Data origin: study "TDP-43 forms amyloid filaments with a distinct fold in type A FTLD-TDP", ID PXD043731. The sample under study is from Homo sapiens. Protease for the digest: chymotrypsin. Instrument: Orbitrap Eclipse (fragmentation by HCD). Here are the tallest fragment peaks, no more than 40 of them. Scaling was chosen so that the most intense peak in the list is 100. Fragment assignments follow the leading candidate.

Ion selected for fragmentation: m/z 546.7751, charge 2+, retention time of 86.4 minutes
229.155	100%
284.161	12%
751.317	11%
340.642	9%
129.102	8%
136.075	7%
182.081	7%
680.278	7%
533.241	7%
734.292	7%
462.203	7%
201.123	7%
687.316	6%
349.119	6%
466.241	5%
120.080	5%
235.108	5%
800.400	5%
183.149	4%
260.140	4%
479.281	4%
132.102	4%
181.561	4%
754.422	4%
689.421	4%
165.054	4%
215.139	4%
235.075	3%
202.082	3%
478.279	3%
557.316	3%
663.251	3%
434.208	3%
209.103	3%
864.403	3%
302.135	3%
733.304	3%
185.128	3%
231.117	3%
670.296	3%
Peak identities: 132.102 is y1, 229.155 is y2, 235.075 is b2, 349.119 is b3, 462.203 is b4, 533.241 is b5, 680.278 is b6, 751.317 is b7, 864.403 is b8, 663.251 is b6-NH3, 687.316 is b7-CH4SO, 733.304 is b7-H2O, 734.292 is b7-NH3, 800.400 is b8-CH4SO, 434.208 is a4, 185.128 is int LA
Rank 1: SM[+15.9949]NLAM[+15.9949]AIPL 0.99
Modifications: oxidation on M2 and oxidation on M6
Elemental formula: C46H81N11O15S2
Theoretical neutral mass: 1091.5355 Da
Error: +0.1 ppm
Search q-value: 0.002
Source protein: ATP synthase F(0) complex subunit a (MT-ATP6, P00846)
Position in protein: 99-108
Taxon: Homo sapiens
Observed mass: 1091.536 Da
Residues the ladder does not order: S1-M2